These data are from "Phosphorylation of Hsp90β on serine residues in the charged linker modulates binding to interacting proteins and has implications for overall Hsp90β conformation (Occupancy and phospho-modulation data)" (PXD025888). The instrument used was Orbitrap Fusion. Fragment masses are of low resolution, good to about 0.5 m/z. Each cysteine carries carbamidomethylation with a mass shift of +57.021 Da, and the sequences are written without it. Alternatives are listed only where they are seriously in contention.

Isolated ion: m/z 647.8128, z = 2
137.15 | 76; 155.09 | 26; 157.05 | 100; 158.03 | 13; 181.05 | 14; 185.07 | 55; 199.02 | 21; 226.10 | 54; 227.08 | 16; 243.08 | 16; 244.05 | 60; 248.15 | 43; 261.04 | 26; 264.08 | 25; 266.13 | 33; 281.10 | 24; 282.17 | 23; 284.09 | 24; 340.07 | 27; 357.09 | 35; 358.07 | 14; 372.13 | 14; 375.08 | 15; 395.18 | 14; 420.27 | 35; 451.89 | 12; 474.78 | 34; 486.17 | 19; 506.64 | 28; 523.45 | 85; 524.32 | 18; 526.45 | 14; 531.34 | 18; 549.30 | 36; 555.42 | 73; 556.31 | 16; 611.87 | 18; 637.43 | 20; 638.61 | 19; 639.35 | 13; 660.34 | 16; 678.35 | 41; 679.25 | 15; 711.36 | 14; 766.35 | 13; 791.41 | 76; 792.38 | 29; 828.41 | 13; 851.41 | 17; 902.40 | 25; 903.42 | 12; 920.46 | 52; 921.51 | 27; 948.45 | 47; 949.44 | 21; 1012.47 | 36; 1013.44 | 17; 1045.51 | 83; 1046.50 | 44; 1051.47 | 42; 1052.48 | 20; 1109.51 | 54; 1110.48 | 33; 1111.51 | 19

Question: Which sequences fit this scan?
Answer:
1) ENMELEEK[Label:13C(6)15N(2)]EK[Label:13C(6)15N(2)] - secure

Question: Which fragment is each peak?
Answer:
* 791.41 = y6
* 137.15 = y1-H2O
* 244.05 = b2
* 226.10 = b2-H2O
* 920.46 = y7
* 1051.47 = y8
* 678.35 = y5
* 549.30 = y4
* 357.09 = b3-H2O
* 420.27 = y3
* 792.38 = y6+i
* 921.51 = y7+i
* 155.09 = y1
* 284.09 = y2
* 1052.48 = y8+i
* 486.17 = b4-H2O
* 531.34 = y4-H2O
* 660.34 = y5-H2O
* 679.25 = y5+i
* 375.08 = b3
* 526.45 = y8²⁺

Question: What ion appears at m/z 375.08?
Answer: The peak at m/z 375.08 is b3: the first 3 residues (ENM), charge 1+.